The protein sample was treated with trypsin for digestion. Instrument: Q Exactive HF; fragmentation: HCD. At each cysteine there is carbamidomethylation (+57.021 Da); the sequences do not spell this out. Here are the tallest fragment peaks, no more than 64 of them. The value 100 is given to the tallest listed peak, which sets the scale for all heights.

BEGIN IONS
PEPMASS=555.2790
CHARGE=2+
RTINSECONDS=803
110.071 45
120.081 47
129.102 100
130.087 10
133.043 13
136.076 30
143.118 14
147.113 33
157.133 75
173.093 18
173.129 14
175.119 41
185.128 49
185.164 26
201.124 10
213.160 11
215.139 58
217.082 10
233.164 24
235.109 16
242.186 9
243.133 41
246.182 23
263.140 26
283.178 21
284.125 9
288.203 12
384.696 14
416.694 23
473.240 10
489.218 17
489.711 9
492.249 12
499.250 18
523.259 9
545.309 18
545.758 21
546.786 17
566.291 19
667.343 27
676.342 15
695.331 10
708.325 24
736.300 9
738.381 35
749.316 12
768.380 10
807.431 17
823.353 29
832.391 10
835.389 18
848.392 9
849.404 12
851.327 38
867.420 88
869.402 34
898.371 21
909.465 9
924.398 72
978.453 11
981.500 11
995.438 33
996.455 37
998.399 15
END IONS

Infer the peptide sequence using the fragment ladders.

The 2+ precursor ion, m/z 555.2790, has neutral mass 1108.543 Da.

y series (read from the C-terminus; start 19.018, water plus a proton):
y1 175.119: +156.101 = R
y? 566.291: +391.172 = a gap, not read here
y? 667.343: +101.052 = T
y? 738.381: +71.038 = A
y? 867.420: +129.039 = E
y? 996.455: +129.035 = E
Remainder from the last y ion to MH+: 113.10 = L/I

Reading, N- to C-terminus: LEEAT{391.172}R (unresolved stretches are given as masses). L = Leu or Ile.

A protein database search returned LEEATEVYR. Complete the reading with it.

EVY weighs 391.174, for the gap of 391.172.
Total: 1108.540 Da calculated, 1108.543 Da from the precursor.

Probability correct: 99%
Labelled peaks:
175.119 y1
566.291 y4
667.343 y5
738.381 y6
867.420 y7
996.455 y8
243.133 b2
849.404 y7-H2O
978.453 y8-H2O
215.139 a2
136.076 imm Y